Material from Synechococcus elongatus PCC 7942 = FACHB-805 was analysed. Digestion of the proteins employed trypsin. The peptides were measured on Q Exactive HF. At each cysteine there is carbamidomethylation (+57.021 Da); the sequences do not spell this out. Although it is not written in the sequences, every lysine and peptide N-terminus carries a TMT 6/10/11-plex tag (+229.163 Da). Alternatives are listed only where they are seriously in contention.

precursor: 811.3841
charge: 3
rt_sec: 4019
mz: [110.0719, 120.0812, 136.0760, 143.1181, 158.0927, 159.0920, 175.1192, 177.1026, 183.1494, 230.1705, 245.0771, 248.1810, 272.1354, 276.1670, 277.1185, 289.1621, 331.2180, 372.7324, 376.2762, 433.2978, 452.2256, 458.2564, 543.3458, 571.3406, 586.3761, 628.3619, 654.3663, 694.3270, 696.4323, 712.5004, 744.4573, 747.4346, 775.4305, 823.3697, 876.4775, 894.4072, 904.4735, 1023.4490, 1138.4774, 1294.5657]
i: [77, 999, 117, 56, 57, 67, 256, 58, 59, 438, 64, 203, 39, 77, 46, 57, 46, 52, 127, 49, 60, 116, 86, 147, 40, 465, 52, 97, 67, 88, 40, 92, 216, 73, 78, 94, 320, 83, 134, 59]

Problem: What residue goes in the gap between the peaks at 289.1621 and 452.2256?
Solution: They sit 163.0635 apart, and that matches tyrosine (Y) (residue mass 163.0633).

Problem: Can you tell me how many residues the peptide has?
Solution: The peptide is 21 residues long.

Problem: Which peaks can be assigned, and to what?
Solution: y(1) (175.1192), y(2) (289.1621), y(3) (452.2256), y(5) (694.3270), y(6) (823.3697), y(7) (894.4072), y(8) (1023.4490), y(9) (1138.4774), y(11) (1294.5657), b(4) (458.2564), b(5) (571.3406), b(6) (628.3619), b(7) (775.4305), b(8) (904.4735), y(1)-NH3 (158.0927), y(2)-NH3 (272.1354), a(5) (543.3458), a(7) (747.4346), a(8) (876.4775), int(DE) (245.0771), int(FE) (277.1185), Imm-F (120.0812), Imm-Y (136.0760), whole tag (230.1705)

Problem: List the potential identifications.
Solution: GGGGLGFEFSGVDEAENQYNR (99%)

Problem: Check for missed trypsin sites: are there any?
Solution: Missed sites: 0.

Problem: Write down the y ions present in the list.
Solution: y1, y2, y3, y5, y6, y7, y8, y9 and y11.

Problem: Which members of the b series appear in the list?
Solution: b4, b5, b6, b7 and b8.